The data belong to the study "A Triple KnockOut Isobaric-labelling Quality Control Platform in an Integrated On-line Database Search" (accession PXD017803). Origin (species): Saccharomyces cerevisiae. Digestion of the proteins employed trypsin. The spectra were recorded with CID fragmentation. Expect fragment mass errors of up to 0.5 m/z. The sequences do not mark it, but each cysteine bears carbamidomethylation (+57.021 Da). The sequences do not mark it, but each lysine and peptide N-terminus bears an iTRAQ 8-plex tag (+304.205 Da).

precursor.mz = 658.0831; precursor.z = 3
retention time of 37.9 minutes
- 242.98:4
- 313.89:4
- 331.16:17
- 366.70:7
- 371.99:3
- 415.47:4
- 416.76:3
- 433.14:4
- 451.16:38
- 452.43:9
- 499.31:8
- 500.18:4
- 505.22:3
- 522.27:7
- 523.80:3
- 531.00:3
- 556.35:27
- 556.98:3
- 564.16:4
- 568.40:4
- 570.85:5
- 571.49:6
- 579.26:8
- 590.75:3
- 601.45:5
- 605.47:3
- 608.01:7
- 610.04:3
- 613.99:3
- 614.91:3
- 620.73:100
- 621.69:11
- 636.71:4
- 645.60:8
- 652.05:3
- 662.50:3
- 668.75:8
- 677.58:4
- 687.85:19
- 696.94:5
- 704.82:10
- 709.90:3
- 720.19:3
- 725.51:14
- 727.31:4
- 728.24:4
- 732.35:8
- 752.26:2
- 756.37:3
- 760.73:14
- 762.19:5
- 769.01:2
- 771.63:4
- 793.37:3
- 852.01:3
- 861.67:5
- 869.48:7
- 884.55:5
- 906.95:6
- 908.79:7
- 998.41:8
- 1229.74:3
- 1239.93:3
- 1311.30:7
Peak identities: 620.73 (b8++), 451.16 (y1), 556.35 (b7++), 331.16 (y3++), 704.82 (b10++), 732.35 (y4), 998.41 (b6), 869.48 (b5), 564.16 (y2), 756.37 (b4)
Rank 1: QPILLELEAPIK
Conf.: 99%
Calculated mass: 1971.2230 Da
Share of listed intensity explained: 44%
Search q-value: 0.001
Taxon: Saccharomyces cerevisiae